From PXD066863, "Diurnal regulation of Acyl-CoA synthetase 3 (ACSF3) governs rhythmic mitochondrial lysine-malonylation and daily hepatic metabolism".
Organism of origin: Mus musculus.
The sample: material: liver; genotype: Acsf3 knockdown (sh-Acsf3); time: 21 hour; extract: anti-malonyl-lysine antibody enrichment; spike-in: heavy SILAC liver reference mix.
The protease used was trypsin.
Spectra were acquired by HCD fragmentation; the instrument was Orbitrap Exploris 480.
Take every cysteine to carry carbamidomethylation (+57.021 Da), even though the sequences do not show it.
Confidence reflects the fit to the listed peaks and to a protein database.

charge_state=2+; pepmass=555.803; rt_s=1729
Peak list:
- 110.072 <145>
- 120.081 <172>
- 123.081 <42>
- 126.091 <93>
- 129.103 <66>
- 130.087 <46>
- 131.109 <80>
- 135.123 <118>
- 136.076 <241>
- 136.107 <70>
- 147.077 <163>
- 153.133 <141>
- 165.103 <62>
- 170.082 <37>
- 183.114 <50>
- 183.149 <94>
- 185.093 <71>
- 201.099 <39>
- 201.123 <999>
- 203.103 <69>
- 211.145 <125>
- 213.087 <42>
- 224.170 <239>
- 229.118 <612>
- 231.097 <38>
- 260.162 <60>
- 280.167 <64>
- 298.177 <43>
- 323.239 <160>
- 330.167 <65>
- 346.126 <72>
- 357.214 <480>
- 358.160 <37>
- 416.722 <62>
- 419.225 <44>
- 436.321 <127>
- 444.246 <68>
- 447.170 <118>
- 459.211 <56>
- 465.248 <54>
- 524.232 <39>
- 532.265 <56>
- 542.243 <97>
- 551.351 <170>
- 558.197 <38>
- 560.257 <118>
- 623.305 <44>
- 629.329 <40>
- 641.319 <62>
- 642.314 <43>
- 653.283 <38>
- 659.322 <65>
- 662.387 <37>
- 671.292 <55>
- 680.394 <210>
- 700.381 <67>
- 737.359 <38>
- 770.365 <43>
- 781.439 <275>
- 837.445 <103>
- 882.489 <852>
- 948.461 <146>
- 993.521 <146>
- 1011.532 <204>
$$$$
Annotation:
  153.133 y(1)
  224.170 y(2)
  323.239 y(3)
  436.321 y(4)
  551.351 y(5)
  680.394 y(6)
  781.439 y(7)
  882.489 y(8)
  1011.532 y(9)
  229.118 b(2)
  330.167 b(3)
  560.257 b(5)
  135.123 y(1)-18
  136.107 y(1)-17
  662.387 y(6)-18
  993.521 y(9)-18
  542.243 b(5)-18
  770.365 b(7)-18
  201.123 a(2)
  532.265 a(5)
  185.093 TT-18 internal
  203.103 TT internal
  213.087 ET-18 internal
  231.097 ET internal
  346.126 TED internal
  358.160 EDL internal
  447.170 TTED internal
  459.211 TEDL internal
Possible identities: {"VETTEDLVAK[+6.0201]": 0.99}
Formula: C41[13C]6H81N11O19
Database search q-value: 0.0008
From protein: Electron transfer flavoprotein subunit beta (Etfb, Q9DCW4)
Position in protein: 239-248
Species: Mus musculus
Measured neutral mass: 1109.591 Da
Residues whose order the peaks leave open: none